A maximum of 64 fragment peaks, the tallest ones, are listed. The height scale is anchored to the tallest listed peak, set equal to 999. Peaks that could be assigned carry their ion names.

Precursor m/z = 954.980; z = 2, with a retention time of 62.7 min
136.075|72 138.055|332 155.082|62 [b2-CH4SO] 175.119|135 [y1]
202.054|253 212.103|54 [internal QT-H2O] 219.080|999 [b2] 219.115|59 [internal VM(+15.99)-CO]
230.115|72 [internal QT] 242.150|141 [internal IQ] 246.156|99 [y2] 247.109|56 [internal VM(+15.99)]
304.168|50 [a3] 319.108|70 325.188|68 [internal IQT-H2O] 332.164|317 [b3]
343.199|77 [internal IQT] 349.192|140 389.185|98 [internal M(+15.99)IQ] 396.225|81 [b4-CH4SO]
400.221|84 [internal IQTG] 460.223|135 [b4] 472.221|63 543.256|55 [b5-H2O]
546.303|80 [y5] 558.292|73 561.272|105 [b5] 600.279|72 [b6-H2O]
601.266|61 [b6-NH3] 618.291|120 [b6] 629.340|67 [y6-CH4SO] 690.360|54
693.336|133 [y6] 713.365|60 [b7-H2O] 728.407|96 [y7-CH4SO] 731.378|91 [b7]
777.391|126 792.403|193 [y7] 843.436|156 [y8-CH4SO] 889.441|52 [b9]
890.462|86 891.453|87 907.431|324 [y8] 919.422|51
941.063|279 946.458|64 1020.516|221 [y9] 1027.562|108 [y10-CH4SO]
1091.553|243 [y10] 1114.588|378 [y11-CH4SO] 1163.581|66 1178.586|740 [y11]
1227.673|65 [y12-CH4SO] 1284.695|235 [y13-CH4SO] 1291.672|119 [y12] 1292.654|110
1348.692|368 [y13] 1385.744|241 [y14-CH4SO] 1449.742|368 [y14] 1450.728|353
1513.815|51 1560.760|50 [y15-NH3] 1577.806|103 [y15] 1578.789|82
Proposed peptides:
- AM(+15.99)IQTGISAIDVM(+15.99)NSVAR | 99%
Formula: C78H137N23O28S2 | Calculated mass: 1907.9445 Da | Matched intensity: 76% | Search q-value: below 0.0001 | Protein's organism: Ectocarpus siliculosus

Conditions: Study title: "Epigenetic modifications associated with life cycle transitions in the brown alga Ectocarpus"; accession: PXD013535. Sampled organism(s): Ectocarpus siliculosus. Protease for the digest: trypsin. The mass spectrometer used was Q Exactive HF-X, with HCD as the fragmentation method.